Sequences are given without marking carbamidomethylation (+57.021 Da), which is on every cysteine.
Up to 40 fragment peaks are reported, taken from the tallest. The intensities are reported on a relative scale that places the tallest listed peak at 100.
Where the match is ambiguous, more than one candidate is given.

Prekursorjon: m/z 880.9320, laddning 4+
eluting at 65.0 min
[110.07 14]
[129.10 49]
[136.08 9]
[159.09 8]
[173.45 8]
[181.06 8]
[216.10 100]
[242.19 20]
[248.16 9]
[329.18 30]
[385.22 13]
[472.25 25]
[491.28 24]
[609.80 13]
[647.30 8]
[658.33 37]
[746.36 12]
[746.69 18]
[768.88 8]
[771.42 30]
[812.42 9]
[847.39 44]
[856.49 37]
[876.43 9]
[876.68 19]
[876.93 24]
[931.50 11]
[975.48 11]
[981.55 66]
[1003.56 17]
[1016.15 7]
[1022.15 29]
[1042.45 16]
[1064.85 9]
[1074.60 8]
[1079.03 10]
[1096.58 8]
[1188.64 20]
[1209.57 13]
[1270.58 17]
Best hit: SQIKPEEYKDFYQQISHDSTDPLLWSHTK
Confidence: 0.99
Molecular formula: C159H234N40O51; Matched intensity: 83%; Taxon: Sulfurospirillum multivorans; Observed mass: 3519.699 Da
Identified fragments: {"110.07": "imm(H)", "129.10": "y1-H2O", "136.08": "imm(Y)", "159.09": "imm(W)", "216.10": "b2", "242.19": "internal IK", "248.16": "y2", "329.18": "b3", "385.22": "y3", "472.25": "y4", "491.28": "y8++", "609.80": "b10++", "647.30": "internal PEEYK", "658.33": "y5", "746.36": "b18+++", "746.69": "b18+++ isotope", "768.88": "y13++", "771.42": "y6", "812.42": "b7", "847.39": "b21+++", "876.43": "precursor-H2O++++", "876.68": "precursor-NH3++++", "876.93": "precursor-NH3++++ isotope", "975.48": "b8", "981.55": "y8", "1022.15": "y25+++", "1064.85": "y26+++", "1096.58": "y9", "1209.57": "y20++", "1270.58": "b21++"}
Probably mixed in: IICSVNAFPSVAEVVR (2+), giving y8 856.49, y9 1003.56, y10 1074.60, y11 1188.64

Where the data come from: Organisms in this study: Sulfurospirillum multivorans and Sulfurospirillum cavolei NBRC 109482. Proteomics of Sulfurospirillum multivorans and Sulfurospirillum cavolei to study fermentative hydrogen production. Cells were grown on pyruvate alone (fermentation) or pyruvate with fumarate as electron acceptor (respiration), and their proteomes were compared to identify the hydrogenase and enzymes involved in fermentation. Sample details: material: cells; extract: crude extract, short SDS gel cleanup. Enzyme used for proteolysis: trypsin. MS instrument: Orbitrap Fusion | fragmentation: HCD.